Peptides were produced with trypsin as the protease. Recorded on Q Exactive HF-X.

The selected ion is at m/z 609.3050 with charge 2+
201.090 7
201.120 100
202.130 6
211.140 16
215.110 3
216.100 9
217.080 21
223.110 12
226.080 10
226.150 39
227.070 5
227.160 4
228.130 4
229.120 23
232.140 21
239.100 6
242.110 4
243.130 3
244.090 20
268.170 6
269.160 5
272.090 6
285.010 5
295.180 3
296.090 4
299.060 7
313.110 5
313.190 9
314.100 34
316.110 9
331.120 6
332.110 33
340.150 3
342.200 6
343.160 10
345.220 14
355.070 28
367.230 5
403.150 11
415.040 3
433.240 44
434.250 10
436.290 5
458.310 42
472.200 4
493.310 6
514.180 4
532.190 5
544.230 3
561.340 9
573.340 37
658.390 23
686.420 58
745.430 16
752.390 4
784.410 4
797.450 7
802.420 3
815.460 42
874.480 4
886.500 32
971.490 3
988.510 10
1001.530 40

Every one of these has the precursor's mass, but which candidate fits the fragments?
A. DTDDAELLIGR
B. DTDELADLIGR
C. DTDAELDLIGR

DTDAELDLIGR, option C. Matched fragment ions of the b and y series: 7 for A, 8 for B and 12 for C.

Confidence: 99%
Assignments: 215.110 -> y2-NH3, 217.080 -> b2, 229.120 -> int. LD, 232.140 -> y2, 314.100 -> b3-H2O, 332.110 -> b3, 342.200 -> int. LDL, 345.220 -> y3, 403.150 -> b4, 458.310 -> y4, 514.180 -> b5-H2O, 532.190 -> b5, 573.340 -> y5, 686.420 -> y6, 797.450 -> y7-H2O, 815.460 -> y7, 886.500 -> y8, 1001.530 -> y9